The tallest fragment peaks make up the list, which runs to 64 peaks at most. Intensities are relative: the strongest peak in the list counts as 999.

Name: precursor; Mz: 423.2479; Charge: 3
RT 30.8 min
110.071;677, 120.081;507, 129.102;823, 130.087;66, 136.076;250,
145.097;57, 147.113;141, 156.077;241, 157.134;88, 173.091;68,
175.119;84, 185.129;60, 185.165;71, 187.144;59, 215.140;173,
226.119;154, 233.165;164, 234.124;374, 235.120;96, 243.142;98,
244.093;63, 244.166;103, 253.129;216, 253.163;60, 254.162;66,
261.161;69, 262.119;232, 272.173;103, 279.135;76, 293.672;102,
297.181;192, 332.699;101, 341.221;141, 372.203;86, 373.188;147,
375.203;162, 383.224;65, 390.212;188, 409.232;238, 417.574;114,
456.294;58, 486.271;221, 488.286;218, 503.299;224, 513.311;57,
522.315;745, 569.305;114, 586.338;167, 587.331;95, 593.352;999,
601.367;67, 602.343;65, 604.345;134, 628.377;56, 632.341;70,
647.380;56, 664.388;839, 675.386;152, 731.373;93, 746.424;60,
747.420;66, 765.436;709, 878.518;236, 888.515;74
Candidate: KNFLTAAIRPH (prob. 99%)
Chemical formula: C58H94N18O14
Monoisotopic mass: 1266.7197 Da
Bond coverage: 9 of 10
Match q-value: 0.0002
From protein: Sterol-4-alpha-carboxylate 3-dehydrogenase, decarboxylating (Nsdhl, Q9R1J0)
Location: 180-190
Measured neutral mass: 1266.722 Da
Stretches of unproven order: K1-N2
Explained peaks: 110.07 -> immonium H, 120.08 -> immonium F, 145.10 -> internal TA-CO, 156.08 -> y1, 157.13 -> internal AI-CO, 173.09 -> internal TA, 185.13 -> internal AI, 187.14 -> internal LT-CO, 215.14 -> internal LT, 226.12 -> b2-NH3, 233.17 -> internal FL-CO, 234.12 -> internal NF-CO, 235.12 -> y2-H2O, 243.14 -> b2, 253.13 -> y2, 254.16 -> internal RP, 261.16 -> internal FL, 262.12 -> internal NF, 293.67 -> b5-H2O²⁺, 297.18 -> y5²⁺, 332.70 -> y6²⁺, 372.20 -> b3-H2O, 373.19 -> b3-NH3, 375.20 -> internal NFL, 383.22 -> y7²⁺, 390.21 -> b3, 409.23 -> y3, 417.57 -> precursor-NH3³⁺, 486.27 -> b4-NH3, 503.30 -> b4, 522.32 -> y4, 586.34 -> b5-H2O, 593.35 -> y5, 604.35 -> b5, 664.39 -> y6, 675.39 -> b6, 746.42 -> b7, 747.42 -> y7-H2O, 765.44 -> y7, 878.52 -> y8

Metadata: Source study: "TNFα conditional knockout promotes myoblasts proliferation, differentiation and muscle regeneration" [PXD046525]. The sample originates from Mus musculus. Sample details: material: primary myoblasts; genotype: floxed control (Tnf flox); time: 2 days differentiation; extract: cytoplasmic protein fraction. The protein sample was treated with trypsin for digestion. Spectra were recorded on Orbitrap Exploris 480 using HCD fragmentation.